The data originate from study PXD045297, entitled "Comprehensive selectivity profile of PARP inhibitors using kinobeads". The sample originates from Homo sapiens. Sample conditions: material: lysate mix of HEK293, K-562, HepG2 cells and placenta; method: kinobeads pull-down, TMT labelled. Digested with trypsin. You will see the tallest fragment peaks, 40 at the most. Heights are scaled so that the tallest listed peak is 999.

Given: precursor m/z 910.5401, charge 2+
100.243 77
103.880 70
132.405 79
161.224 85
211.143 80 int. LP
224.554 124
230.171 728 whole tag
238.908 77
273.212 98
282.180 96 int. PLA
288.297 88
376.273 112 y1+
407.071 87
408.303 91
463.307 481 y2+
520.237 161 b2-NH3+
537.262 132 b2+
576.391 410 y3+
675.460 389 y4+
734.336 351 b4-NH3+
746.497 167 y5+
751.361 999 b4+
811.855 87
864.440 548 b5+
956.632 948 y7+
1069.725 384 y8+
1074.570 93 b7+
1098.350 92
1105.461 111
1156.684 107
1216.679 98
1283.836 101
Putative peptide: [+229.1629]-C[+47.9847]RVDLPLAVLSK[+229.1629] - 0.90
Modifications: a TMT 6/10/11-plex tag on the N-terminus, trioxidation on C1 and a TMT 6/10/11-plex tag on K12
Error: +0.7 ppm
Explained intensity: 80%
Source protein: dCTP pyrophosphatase 1 (DCTPP1, Q9H773)
Residues: 110-121
Precursor neutral mass: 1819.066 Da
Stretches of unproven order: C1-R2, V3-D4, P6-L7